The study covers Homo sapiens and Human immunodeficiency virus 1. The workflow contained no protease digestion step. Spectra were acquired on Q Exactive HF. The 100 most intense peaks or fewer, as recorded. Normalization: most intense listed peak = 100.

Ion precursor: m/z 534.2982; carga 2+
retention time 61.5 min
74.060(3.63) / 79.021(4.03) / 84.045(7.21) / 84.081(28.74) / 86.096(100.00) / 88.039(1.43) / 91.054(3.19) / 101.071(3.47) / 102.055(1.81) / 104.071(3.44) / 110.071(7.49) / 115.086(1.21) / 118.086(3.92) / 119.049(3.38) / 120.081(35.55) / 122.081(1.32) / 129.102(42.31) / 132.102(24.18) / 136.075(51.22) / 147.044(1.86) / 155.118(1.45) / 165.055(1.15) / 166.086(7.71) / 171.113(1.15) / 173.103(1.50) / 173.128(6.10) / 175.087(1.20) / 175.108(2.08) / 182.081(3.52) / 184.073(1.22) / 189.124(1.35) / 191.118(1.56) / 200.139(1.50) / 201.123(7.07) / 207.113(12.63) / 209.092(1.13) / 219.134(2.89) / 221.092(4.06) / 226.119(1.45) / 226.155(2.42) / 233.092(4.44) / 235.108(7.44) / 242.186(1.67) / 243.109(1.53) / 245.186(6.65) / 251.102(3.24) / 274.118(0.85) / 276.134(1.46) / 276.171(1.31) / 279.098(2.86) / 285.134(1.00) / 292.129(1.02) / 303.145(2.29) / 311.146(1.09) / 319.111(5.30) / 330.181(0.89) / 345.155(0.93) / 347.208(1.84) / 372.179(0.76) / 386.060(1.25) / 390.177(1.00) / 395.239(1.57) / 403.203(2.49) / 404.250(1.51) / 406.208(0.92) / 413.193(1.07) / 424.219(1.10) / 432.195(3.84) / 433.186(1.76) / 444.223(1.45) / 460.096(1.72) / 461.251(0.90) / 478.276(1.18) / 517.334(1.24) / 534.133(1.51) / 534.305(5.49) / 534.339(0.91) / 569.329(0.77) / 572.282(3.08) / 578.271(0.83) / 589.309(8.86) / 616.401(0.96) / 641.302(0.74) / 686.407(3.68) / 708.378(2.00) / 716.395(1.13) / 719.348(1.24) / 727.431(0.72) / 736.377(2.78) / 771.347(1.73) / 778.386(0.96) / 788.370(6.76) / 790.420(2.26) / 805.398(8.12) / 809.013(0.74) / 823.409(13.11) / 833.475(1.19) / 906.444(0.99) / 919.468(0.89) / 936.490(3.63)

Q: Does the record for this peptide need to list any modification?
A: No reportable modification.

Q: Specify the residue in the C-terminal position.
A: Residue: leucine or isoleucine (L/I).

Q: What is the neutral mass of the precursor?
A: With 1.00728 as the proton mass, (m/z − 1.00728) × 2 = 1066.582 Da.

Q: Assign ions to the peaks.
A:
132.10  y1 +L
245.19  y2 +I
200.14  b2 +KA
347.21  b3 +F
461.25  b4 +N
589.31  b5 +Q
736.38  b6 +F
823.41  b7 +S
936.49  b8 +I
330.18  b3-NH3
444.22  b4-NH3
572.28  b5-NH3
719.35  b6-NH3
805.40  b7-H2O
403.20  b7-H2O++
919.47  b8-NH3
708.38  a6
173.13  int(SI-CO)
201.12  int(SI)
207.11  int(FS-CO)
235.11  int(FS)
243.11  int(NQ)
276.13  int(QF)
390.18  int(FNQ)
84.05  Imm-Q-NH3
84.08  Imm-K-NH3
86.10  Imm-L/I
101.07  Imm-Q
120.08  Imm-F

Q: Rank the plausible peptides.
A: {"KAFNQFSIL": "confident, 99%"}
Looks chimeric with: YGASLFQHF (2+), giving y1 166.09, b2 221.09, b3 292.13, y2 303.15, y4 578.27, y6 778.39, y8 906.44